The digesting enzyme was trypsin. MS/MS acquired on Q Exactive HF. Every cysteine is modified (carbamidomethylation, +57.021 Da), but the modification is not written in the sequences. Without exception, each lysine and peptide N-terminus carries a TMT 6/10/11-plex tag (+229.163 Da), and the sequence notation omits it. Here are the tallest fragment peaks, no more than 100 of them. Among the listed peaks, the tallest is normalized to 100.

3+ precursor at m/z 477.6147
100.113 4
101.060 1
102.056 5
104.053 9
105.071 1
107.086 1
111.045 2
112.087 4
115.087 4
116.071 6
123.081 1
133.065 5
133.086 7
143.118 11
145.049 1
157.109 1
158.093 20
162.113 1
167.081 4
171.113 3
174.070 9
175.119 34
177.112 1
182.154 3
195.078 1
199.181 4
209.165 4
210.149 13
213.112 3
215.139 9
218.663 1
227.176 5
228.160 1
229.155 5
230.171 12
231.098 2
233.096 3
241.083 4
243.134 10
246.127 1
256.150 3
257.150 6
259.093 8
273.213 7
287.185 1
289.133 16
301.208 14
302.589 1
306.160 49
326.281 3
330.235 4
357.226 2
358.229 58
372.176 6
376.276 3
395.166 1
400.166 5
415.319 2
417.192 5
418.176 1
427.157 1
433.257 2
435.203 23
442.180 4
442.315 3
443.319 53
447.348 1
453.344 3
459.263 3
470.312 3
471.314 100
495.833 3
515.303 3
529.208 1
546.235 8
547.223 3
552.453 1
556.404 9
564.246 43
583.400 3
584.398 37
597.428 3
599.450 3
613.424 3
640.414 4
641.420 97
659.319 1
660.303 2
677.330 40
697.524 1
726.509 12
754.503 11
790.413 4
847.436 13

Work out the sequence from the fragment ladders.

At charge 3+, a precursor m/z of 477.6147 gives a neutral mass of 1429.822 Da.

We read the y series from the C-terminus, starting from water plus a proton (19.018):
y1 175.119: +156.101 = R
y2 306.160: +131.041 = M
y3 435.203: +129.043 = E
y4 564.246: +129.043 = E
y5 677.330: +113.084 = L/I
y6 790.413: +113.083 = L/I
y7 847.436: +57.023 = G
The gap from the last y ion to the whole peptide (MH+) is 583.39, which corresponds to residues left unassigned

b ladder, starting at 1.007 for a proton, read from the N-terminus:
b1 301.208: +300.201 = A with the terminal +229.16
b2 358.229: +57.021 = G
b3 471.314: +113.085 = L/I
b4 584.398: +113.084 = L/I
b5 641.420: +57.022 = G
b6 754.503: +113.083 = L/I

Record: peptide AGLLGLLEEMR, matched; mass 1429.817 Da, calculated. The masses do not tell L from I, so that choice is not read from the ladders.

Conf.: 99%
Annotated peaks:
ion	m/z
E immonium	102.056
M immonium	104.053
R-NH3 immonium	112.087
int GL-CO	143.118
y1-H2O	157.109
y1-NH3	158.093
int GL	171.113
y1	175.119
int LL-CO	199.181
int LE-CO	215.139
int LL	227.176
cleaved tag	230.171
int EE-CO	231.098
int EE-H2O	241.083
int LE	243.134
int EE	259.093
a1	273.213
y2-NH3	289.133
b1	301.208
y2	306.160
a2	330.235
b2	358.229
int LEE	372.176
y3-H2O	417.192
y3-NH3	418.176
y3	435.203
a3	443.319
b3	471.314
y4-H2O	546.235
y4-NH3	547.223
a4	556.404
y4	564.246
b4	584.398
a5	613.424
b5	641.420
y5-H2O	659.319
y5-NH3	660.303
y5	677.330
a6	726.509
b6	754.503
y6	790.413
y7	847.436